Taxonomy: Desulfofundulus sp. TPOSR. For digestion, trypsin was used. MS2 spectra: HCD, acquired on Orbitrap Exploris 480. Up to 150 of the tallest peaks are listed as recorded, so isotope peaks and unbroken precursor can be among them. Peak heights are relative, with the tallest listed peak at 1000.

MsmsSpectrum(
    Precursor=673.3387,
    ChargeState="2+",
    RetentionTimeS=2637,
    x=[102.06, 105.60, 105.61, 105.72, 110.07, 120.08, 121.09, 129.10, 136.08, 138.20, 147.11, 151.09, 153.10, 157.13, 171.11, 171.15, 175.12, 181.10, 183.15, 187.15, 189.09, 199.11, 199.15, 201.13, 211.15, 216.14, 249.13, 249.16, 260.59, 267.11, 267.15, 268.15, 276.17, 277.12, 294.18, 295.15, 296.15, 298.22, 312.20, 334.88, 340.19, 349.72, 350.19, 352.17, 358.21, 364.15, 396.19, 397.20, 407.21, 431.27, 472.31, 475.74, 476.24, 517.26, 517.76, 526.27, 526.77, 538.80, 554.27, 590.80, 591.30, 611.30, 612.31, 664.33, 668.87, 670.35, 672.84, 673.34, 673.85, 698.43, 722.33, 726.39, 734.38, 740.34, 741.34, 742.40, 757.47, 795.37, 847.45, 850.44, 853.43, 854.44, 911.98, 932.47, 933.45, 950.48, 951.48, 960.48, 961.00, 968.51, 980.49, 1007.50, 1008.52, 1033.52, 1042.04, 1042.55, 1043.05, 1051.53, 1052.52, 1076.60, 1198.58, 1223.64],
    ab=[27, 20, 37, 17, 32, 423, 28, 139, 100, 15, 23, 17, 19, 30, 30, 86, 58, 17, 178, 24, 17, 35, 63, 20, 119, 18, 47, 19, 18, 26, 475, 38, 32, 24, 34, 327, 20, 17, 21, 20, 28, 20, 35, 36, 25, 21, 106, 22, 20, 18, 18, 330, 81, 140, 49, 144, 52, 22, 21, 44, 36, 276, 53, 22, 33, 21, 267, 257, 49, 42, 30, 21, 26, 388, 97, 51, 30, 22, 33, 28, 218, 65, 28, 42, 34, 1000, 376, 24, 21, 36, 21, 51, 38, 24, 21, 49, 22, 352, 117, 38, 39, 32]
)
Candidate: FFTPLEGFMTR (prob. 99%)
Elemental formula: C64H92N14O16S | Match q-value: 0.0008 | Observed mass: 1344.663 Da | Peptide ends: one end was not made by the enzyme | Order not fixed by the main ion series: none
Peak assignments: 175.12 -> y1; 276.17 -> y2; 407.21 -> y3; 554.27 -> y4; 611.30 -> y5; 740.34 -> y6; 853.43 -> y7; 950.48 -> y8; 475.74 -> y8++; 1051.53 -> y9; 526.27 -> y9++; 295.15 -> b2; 396.19 -> b3; 722.33 -> y6-H2O; 932.47 -> y8-H2O; 933.45 -> y8-NH3; 1033.52 -> y9-H2O; 517.26 -> y9-H2O++; 590.80 -> y10-H2O++; 267.15 -> a2; 664.33 -> parent-H2O++; 171.11 -> internal TP-CO; 181.10 -> internal TP-H2O; 183.15 -> internal PL-CO; 199.11 -> internal TP; 211.15 -> internal PL; 249.13 -> internal FT; 340.19 -> internal PLE; 102.06 -> immonium E; 120.08 -> immonium F; 121.09 -> immonium F 13C; 268.15 -> a2 13C; 296.15 -> b2 13C; 397.20 -> b3 13C; 476.24 -> y8++ 13C; 517.76 -> y9-H2O++ 13C; 526.77 -> y9++ 13C; 591.30 -> y10-H2O++ 13C; 612.31 -> y5 13C; 741.34 -> y6 13C; 854.44 -> y7 13C; 951.48 -> y8 13C; 1052.52 -> y9 13C